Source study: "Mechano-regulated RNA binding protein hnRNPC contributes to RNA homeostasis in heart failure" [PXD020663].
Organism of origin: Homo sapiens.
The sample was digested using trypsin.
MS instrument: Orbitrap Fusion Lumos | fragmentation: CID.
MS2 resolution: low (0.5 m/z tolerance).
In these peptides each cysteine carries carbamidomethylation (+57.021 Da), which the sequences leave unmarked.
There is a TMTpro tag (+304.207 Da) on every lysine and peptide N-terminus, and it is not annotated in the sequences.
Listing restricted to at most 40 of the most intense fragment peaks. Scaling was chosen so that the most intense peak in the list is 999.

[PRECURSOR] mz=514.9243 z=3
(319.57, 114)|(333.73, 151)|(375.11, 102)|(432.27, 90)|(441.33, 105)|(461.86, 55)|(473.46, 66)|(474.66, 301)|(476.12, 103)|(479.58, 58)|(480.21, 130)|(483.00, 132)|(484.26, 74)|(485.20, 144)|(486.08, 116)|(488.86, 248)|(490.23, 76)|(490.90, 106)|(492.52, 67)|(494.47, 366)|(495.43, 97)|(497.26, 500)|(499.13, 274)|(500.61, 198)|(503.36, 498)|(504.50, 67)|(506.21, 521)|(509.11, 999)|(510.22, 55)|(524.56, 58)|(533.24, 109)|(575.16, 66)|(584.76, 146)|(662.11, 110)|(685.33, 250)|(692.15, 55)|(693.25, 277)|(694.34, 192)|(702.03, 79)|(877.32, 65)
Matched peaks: y3 = 375.11 | y5 = 575.16 | y8 = 877.32 | b3^2+ = 333.73 | b5^2+ = 441.33 | b8^2+ = 584.76 | b10^2+ = 685.33 | b5-H2O^2+ = 432.27 | b6^2+ or a2 = 485.20 | parent-H2O^3+ = 509.11
Putative peptide: HAH(ox)SQSAEAER (0.35) / H(ox)AHSQSAEAER (0.25)
These differ only in where the modification sits.
Precursor neutral mass: 1541.751 Da